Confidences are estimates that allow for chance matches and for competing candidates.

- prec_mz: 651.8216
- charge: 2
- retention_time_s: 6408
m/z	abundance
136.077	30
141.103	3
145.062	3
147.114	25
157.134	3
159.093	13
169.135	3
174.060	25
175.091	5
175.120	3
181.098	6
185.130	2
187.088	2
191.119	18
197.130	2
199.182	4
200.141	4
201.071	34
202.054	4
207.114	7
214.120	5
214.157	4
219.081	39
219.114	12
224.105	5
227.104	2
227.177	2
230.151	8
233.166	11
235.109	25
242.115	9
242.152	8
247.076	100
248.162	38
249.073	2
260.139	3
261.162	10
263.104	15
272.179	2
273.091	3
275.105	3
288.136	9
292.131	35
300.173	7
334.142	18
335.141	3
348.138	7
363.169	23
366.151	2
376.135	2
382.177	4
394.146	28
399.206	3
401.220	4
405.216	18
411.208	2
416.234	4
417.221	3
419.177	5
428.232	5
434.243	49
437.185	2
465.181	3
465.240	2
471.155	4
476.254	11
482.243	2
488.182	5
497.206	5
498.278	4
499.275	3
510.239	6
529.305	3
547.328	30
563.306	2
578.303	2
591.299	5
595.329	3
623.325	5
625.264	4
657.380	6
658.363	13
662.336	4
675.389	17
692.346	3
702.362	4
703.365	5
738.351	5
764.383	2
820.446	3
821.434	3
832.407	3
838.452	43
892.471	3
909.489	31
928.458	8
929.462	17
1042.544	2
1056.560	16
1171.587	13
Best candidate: MDFAYQLWTK
Est. probability: 0.90
Modifications: none; Formula: C62H87N13O16S; Calculated monoisotopic mass: 1301.6114 Da; Precursor mass error: +13.2 ppm; Share of listed intensity explained: 73%; Precursor neutral mass: 1301.629 Da; Peptide ends: one end was not made by the enzyme
Interpreted peaks: 247.076 -> b2+ | 434.243 -> y3+ | 838.452 -> y6+ | 219.081 -> a2+ | 248.162 -> y2+ | 292.131 -> int(YQ) | 909.489 -> y7+ | 547.328 -> y4+ | 136.077 -> Imm-Y | 394.146 -> b3+ | 147.114 -> y1+ | 235.109 -> int(AY) | 363.169 -> int(AYQ) | 405.216 -> int(YQL) | 191.119 -> int(FA-CO) | 334.142 -> int(DFA) | 675.389 -> y5+ | 1056.560 -> y8+ | 263.104 -> int(DF) | 159.093 -> Imm-W | 658.363 -> y5-NH3+ | 1171.587 -> y9+ | 219.114 -> int(FA) | 476.254 -> int(AYQL) | 288.136 -> int(WT) | 242.152 -> int(QL) | 230.151 -> y2-H2O+ | 300.173 -> int(LW) | 207.114 -> int(AY-CO) | 510.239 -> int(FAYQ) | 657.380 -> y5-H2O+ | 497.206 -> int(DFAY) | 428.232 -> int(QLW) | 591.299 -> int(YQLW) | 214.157 -> int(QL-CO) | 401.220 -> int(LWT) | 416.234 -> y3-H2O+ | 382.177 -> int(FAY) | 260.139 -> int(WT-CO) | 465.181 -> b4+ | 820.446 -> y6-H2O+ | 892.471 -> y7-NH3+ | 366.151 -> a3+ | 272.179 -> int(LW-CO) | 376.135 -> b3-H2O+ | 437.185 -> a4+

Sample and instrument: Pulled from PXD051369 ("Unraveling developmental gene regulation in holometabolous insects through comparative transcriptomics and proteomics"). The material is from Bombyx mori. Sample conditions: material: whole animal; time: egg, freshly laid (white); stage: egg. Digestion enzyme: trypsin. Mass spectrometer: Orbitrap Exploris 480. Fragmentation method: HCD.